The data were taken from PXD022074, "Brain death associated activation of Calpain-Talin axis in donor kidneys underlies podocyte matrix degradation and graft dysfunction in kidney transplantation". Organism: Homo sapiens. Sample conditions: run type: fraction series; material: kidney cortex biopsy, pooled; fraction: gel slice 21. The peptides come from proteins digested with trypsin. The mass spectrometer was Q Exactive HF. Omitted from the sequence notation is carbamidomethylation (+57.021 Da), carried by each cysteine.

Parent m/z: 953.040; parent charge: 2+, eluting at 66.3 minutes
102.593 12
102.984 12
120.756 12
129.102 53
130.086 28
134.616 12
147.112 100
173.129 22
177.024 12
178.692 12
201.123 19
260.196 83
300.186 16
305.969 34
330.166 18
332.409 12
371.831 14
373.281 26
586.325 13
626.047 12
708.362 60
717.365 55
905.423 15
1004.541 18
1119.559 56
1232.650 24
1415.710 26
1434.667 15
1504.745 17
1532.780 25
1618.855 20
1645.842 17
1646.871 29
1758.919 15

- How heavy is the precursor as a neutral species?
  The calculation (m/z − 1.00728) × 2 returns 1904.065 Da.

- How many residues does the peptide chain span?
  Length: 16 residues.

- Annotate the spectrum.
  129.102 = y1-H2O | 130.086 = y1-NH3 | 147.112 = y1 | 173.129 = a2 | 201.123 = b2 | 260.196 = y2 | 330.166 = b3 | 373.281 = y3 | 708.362 = b12-H2O++ | 717.365 = b12++ | 1004.541 = b8 | 1119.559 = b9 | 1232.650 = b10 | 1415.710 = b12-H2O | 1532.780 = b13

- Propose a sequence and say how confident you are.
  SLELYRELDLNSVLLK
How sure: 0.99

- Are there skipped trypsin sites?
  The missed-cleavage count is 1, with no cut after R6.

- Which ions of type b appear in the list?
  b2, b3, b8, b9, b10, b12 and b13.

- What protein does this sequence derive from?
  Ribonuclease T2 (RNASET2, O00584), residues 138 to 153.